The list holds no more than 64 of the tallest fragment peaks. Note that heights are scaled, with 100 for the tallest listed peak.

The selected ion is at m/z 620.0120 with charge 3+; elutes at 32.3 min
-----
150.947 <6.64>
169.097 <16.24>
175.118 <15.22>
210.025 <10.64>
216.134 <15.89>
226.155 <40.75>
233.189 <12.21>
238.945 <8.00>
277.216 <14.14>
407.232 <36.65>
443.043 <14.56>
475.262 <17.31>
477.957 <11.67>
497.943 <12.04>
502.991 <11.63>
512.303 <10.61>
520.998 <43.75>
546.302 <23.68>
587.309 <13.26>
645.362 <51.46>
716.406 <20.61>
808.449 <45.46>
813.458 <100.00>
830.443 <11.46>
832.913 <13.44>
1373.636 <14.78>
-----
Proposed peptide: TGPKPFTTSKPAVAAAASR
Match probability: 90%
Other possibilities: none found
PTMs: none | Theoretical neutral mass: 1857.0108 Da | Error: +1.8 ppm | Bonds covered: 7 of 18 | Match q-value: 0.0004 | From protein: Adenylyl cyclase-associated protein (CAP1, B5X2E1) | Observed mass: 1857.014 Da
Annotation:
813.458: y9
645.362: y7
226.155: internal PK
407.232: y9++
546.302: y6
716.406: y8
475.262: y5
169.097: internal PA
216.134: internal SK
175.118: y1
830.443: b8

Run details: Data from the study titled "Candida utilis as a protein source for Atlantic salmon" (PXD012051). The sample is from Salmo salar. Sample details: material: blood plasma. Proteolytic enzyme: trypsin. The mass spectrometer used for acquisition was Q Exactive.